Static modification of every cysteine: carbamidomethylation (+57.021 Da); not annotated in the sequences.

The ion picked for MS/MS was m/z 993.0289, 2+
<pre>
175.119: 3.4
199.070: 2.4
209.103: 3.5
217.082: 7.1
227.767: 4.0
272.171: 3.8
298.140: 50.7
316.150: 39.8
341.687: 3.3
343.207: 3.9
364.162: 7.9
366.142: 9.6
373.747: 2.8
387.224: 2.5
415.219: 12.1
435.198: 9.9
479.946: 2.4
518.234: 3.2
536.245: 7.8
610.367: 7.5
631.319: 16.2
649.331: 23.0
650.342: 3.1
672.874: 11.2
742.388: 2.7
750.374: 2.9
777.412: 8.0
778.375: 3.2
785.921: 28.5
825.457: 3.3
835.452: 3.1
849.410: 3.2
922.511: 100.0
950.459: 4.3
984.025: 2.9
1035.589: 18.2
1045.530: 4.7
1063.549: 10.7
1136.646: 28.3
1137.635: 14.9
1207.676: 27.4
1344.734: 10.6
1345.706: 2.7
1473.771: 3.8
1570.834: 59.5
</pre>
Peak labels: 175.119 = y1 +R; 272.171 = y2 +P; 343.207 = y3 +A; 610.367 = y6 +PAV; 825.457 = y9 +GGT; 922.511 = y10 +P; 1035.589 = y11 +L; 1136.646 = y12 +T; 1207.676 = y13 +A; 1344.734 = y14 +H; 672.874 = y14 2+; 1473.771 = y15 +E; 1570.834 = y16 +P; 785.921 = y16 2+; 835.452 = y17 2+ +V; 217.082 = b2 +N[+0.9840]T; 316.150 = b3 +V; 415.219 = b4 +V; 778.375 = b7 +PEH; 849.410 = b8 +A; 950.459 = b9 +T; 1063.549 = b10 +L; 777.412 = y16-NH3 2+; 199.070 = b2-H2O; 298.140 = b3-H2O; 1045.530 = b10-H2O; 387.224 = a4; 750.374 = a7; 984.025 = p-H2O 2+; 209.103 = internal HA; 364.162 = internal PEH; 435.198 = internal PEHA; 536.245 = internal PEHAT; 649.331 = internal PEHATL
Interpretation: N[+0.9840]TVVPEHATLPGGTPAVAPR 0.98
PTMs: deamidation on N1 | Elemental formula: C87H141N25O28 | Monoisotopic mass: 1984.0378 Da | Backbone bonds with an ion: 14 of 19 | Source protein: Protein QmcA (MXAN_3984, Q1D5A9) | Position in protein: 338-357 | Neutral mass: 1984.043 Da

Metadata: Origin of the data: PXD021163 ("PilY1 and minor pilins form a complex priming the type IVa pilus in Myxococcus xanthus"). This one is from Myxococcus xanthus DK 1622. The sample: strain: DK1622 derivative. Protein cleavage by trypsin. These spectra were measured on Q Exactive.